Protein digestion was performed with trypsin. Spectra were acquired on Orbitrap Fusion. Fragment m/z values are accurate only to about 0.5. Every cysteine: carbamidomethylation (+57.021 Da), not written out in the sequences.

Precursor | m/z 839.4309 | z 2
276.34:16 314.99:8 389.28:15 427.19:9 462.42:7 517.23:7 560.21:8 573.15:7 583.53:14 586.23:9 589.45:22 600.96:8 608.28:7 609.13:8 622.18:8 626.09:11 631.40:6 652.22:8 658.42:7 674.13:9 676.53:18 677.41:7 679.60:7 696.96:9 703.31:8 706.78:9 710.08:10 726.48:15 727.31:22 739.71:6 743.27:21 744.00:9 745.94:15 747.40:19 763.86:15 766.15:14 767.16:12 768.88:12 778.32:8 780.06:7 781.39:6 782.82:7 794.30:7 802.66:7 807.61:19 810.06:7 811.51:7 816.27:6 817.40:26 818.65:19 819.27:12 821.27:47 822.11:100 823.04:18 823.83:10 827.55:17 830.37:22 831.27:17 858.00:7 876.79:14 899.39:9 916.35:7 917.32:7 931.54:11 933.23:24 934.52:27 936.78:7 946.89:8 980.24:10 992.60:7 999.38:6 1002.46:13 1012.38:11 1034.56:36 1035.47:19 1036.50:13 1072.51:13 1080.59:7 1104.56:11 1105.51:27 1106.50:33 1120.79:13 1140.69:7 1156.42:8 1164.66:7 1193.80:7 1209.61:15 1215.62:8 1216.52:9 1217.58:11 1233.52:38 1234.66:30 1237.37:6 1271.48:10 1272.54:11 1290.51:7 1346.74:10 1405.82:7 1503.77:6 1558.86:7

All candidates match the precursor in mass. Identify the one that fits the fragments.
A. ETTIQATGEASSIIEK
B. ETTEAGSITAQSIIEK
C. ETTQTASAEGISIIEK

A - ETTIQATGEASSIIEK.

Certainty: almost certain
Peak assignments:
* 276.34 = y2
* 389.28 = y3
* 589.45 = y5
* 676.53 = y6
* 747.40 = y7
* 1034.56 = y10
* 1105.51 = y11
* 1233.52 = y12
* 1346.74 = y13
* 674.13 = y13^2
* 573.15 = b5
* 802.66 = b8
* 931.54 = b9
* 1002.46 = b10
* 658.42 = y6-18
* 916.35 = y9-17
* 1215.62 = y12-18
* 427.19 = b4-18
* 727.31 = b7-18
* 1072.51 = b11-17
* 1272.54 = b13-17
* 1503.77 = a15
* 830.37 = precursor-18^2
* 677.41 = y6 M+1
* 1035.47 = y10 M+1
* 1234.66 = y12 M+1